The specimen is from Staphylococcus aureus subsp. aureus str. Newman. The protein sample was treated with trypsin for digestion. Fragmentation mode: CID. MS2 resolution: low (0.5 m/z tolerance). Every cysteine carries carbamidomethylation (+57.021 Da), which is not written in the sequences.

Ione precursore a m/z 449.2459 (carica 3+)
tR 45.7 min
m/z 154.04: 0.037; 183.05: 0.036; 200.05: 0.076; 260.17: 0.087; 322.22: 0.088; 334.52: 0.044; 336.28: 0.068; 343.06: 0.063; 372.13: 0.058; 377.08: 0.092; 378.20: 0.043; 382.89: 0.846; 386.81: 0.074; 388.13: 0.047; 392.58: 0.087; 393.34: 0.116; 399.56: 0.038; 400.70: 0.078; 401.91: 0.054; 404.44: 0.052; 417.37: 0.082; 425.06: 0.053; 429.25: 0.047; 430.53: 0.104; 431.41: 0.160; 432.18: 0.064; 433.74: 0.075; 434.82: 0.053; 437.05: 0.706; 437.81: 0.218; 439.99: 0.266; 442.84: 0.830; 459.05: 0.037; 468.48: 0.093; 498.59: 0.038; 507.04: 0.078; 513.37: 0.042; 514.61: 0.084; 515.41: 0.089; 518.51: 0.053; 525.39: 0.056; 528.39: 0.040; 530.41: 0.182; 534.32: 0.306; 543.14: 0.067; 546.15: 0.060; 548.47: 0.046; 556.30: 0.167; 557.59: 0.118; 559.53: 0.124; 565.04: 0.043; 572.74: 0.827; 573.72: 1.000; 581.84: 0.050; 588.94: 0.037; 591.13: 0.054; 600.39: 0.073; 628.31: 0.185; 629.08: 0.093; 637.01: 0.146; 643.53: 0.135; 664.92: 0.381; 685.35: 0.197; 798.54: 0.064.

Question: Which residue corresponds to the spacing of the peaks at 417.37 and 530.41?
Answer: A residue mass of 113.08, that of leucine or isoleucine (L/I), matches the observed gap of 113.04.

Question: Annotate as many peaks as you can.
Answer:
183.05	b2-NH3
200.05	b2
322.22	y5++
382.89	y9+++
386.81	y6++
417.37	y3
468.48	y7++
525.39	y8++
530.41	y4
556.30	b5-H2O
573.72	y9++
643.53	y5
685.35	b6-H2O

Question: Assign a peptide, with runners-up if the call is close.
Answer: QAPNYEIINRK
Estimated probability: 99%

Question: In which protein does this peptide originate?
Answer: Proline dipeptidase (NWMN_1434, A0A0H3KCW8), residues 62 to 72.

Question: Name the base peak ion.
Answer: The m/z 573.72 peak is y9++, meaning the last 9 residues (PNYEIINRK), charge 2+.

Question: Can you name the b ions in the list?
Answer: b2.